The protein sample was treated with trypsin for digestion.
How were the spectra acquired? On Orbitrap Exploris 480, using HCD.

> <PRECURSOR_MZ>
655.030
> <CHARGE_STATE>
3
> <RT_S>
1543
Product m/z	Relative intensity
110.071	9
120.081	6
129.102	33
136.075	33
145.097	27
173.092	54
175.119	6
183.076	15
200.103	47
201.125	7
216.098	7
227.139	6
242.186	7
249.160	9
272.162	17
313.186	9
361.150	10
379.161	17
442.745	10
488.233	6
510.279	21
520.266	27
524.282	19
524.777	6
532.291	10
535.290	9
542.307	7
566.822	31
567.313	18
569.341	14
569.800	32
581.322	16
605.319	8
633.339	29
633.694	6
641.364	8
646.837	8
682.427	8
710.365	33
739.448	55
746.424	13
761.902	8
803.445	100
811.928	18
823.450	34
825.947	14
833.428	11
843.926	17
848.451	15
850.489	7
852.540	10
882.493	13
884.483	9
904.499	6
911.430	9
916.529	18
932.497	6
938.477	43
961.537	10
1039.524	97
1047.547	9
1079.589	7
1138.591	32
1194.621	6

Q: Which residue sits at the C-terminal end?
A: R, arginine.

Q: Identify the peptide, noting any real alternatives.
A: AQLKAEKDYIGLTM[+15.9949]LPR
Probability correct: 99%
Next best: -

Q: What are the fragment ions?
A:
m/z 803.445: y7
m/z 739.448: y7-CH4SO
m/z 200.103: b2
m/z 136.075: imm(Y)
m/z 633.339: y5
m/z 524.282: b9++
m/z 916.529: y8
m/z 183.076: b2-NH3
m/z 825.947: y14++
m/z 569.341: y5-CH4SO
m/z 882.493: y15++
m/z 746.424: y6
m/z 532.291: y4
m/z 442.745: b8++
m/z 884.483: b8
m/z 1047.547: b9
m/z 313.186: b3
m/z 682.427: y6-CH4SO
m/z 761.902: y13++
m/z 641.364: b6
m/z 850.489: y15-CH4SO++
m/z 1079.589: y9
m/z 633.694: parent-CH4SO+++
m/z 175.119: y1
m/z 1194.621: y10
Looks chimeric with: TAVTDIEMFRK [z=2] - b2 173.092, b3 272.162, b5 488.233, y4 581.322, y5 710.365, y6 823.450, y7 938.477, y8 1039.524, y9 1138.591